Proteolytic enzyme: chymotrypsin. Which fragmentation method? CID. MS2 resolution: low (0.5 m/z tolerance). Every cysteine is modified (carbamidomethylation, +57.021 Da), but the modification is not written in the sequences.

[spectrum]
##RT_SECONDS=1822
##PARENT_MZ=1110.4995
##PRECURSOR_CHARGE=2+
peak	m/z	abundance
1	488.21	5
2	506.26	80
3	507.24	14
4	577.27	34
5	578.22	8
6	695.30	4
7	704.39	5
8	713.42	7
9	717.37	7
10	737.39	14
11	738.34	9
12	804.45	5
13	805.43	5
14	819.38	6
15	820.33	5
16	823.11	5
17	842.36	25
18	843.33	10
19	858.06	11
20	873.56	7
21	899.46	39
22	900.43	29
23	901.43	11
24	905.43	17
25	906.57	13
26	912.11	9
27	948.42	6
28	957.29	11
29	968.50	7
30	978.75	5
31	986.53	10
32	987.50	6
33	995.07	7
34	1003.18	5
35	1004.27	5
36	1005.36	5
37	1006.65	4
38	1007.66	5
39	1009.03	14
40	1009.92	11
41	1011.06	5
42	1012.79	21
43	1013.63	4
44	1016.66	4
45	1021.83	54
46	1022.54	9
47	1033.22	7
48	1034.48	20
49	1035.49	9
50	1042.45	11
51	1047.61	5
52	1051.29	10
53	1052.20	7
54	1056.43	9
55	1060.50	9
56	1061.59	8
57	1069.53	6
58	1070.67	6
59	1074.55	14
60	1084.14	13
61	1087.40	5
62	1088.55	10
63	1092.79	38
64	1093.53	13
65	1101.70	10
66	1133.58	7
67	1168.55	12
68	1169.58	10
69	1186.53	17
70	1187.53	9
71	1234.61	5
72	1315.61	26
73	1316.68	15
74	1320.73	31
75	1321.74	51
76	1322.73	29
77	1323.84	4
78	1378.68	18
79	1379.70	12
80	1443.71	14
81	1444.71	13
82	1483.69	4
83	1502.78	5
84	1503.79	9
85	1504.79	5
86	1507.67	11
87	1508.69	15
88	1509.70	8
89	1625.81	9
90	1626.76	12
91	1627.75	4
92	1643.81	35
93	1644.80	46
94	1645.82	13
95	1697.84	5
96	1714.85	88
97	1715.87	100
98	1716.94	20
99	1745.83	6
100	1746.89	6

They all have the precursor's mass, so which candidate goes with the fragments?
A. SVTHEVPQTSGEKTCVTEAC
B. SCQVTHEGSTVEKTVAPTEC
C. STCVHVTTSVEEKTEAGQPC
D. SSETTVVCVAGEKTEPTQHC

Option B. Tally of matched b and y ions: 3 for A, 26 for B, 2 for C and 7 for D.

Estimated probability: 99%
Ion assignments: y4-H2O (488.21) | y4 (506.26) | y4 M+1 (507.24) | y5 (577.27) | y5 M+1 (578.22) | b6-H2O (695.30) | b6 (713.42) | y15²⁺ (823.11) | b7 (842.36) | b7 M+1 (843.33) | b16²⁺ (858.06) | y16²⁺ (873.56) | b8 (899.46) | b8 M+1 (900.43) | y8 (905.43) | y8 M+1 (906.57) | b9-H2O (968.50) | b9 (986.53) | b9 M+1 (987.50) | b19²⁺ (1021.83) | y9 (1034.48) | y9 M+1 (1035.49) | b10-H2O (1069.53) | b10 (1087.40) | prec-H2O²⁺ (1101.70) | y10 (1133.58) | b11-H2O (1168.55) | b11-H2O M+1 (1169.58) | b11 (1186.53) | b11 M+1 (1187.53) | y11 (1234.61) | b12 (1315.61) | b12 M+1 (1316.68) | y12 (1321.74) | y12 M+1 (1322.73) | y13 (1378.68) | y13 M+1 (1379.70) | b13 (1443.71) | b13 M+1 (1444.71) | y14 (1507.67) | b15-H2O (1625.81) | b15-NH3 or y15-H2O (1626.76) | b15 (1643.81) | y15 (1644.80) | y15 M+1 (1645.82) | b16-NH3 (1697.84) | b16 (1714.85) | b16 M+1 (1715.87) | y16 (1745.83) | y16 M+1 (1746.89)